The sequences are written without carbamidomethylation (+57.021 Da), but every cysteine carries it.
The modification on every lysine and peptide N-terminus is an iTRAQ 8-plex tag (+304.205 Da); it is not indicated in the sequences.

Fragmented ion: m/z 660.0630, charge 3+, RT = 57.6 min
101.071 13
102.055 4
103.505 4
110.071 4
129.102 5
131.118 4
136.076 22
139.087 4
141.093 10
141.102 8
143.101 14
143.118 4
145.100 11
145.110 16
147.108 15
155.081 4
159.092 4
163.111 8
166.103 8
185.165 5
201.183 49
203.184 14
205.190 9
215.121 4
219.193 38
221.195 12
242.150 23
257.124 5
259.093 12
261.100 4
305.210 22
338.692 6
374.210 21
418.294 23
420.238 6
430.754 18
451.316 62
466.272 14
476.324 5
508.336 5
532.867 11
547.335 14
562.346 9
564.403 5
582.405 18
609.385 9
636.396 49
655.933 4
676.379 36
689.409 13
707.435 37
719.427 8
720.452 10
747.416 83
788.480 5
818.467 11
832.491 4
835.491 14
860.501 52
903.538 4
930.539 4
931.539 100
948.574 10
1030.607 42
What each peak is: 101.071 is imm Q, 102.055 is imm E, 242.150 is LQ internal, 257.124 is QAG internal, 259.093 is EE internal, 305.210 is whole tag, 418.294 is b1, 451.316 is y1, 547.335 is b2, 562.346 is y2-17, 636.396 is y3, 676.379 is b3, 707.435 is y4, 747.416 is b4, 818.467 is y5-17, 835.491 is y5, 860.501 is b5, 903.538 is a6, 931.539 is b6, 948.574 is y6, 1030.607 is b7
Match: LEEALAVLQAGQK
How sure: 99%
Mods: only the fixed ones; Formula: C74[13C]14H152N22[15N]2O26; Cleavages seen: 11 of 12; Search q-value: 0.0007; Protein: Uncharacterized protein (PCOR1329_LOCUS31847, A0ABN9SR50); Position in protein: 90-102; Stretches of unproven order: G11-Q12

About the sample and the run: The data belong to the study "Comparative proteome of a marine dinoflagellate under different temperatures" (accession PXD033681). Sample origin: Prorocentrum donghaiense. Trizol protein extraction, reduction/alkylation, trypsin digestion, C18 desalting, iTRAQ 8-plex labelling, high-pH reversed-phase fractionation, nano-LC-MS/MS on a Q Exactive. Conditions of this sample: material: cells; medium: K medium in filtered seawater (30 psu); itraq mix: 19, 22, 25 and 28 °C, two biological replicates each. The peptides come from proteins digested with trypsin. Note that the data were acquired on Q Exactive with HCD fragmentation.